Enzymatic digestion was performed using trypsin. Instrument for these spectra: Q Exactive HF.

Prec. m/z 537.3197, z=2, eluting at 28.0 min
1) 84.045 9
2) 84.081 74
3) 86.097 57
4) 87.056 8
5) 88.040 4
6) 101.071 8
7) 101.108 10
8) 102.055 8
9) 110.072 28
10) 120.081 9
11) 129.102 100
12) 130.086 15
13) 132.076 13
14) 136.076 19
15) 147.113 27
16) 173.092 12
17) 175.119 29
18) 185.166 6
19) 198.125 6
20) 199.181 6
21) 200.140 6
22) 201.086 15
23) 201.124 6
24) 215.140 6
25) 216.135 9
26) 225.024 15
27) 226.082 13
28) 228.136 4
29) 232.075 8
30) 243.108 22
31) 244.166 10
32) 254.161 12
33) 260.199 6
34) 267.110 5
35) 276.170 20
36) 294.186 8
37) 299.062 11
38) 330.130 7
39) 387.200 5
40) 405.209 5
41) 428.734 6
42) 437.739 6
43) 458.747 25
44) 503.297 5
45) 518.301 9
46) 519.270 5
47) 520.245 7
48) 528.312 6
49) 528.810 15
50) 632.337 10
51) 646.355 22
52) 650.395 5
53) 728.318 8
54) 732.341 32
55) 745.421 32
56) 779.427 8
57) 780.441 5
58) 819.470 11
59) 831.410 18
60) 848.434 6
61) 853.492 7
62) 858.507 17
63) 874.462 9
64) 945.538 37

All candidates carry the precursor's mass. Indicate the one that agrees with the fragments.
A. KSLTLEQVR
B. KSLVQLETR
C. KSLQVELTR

B, KSLVQLETR.

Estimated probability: 99%
Identified fragments:
y1 175.119
y2 276.170
y3 405.209
y4 518.301
y5 646.355
y6 745.421
y7 858.507
y8 945.538
b2 216.135
y3-H2O 387.200
b2-H2O 198.125
a1 101.108
p-H2O++ 528.312
p-NH3++ 528.810
immonium E-H2O 84.045
immonium K-NH3 84.081
immonium L/I 86.097
immonium Q 101.071
immonium E 102.055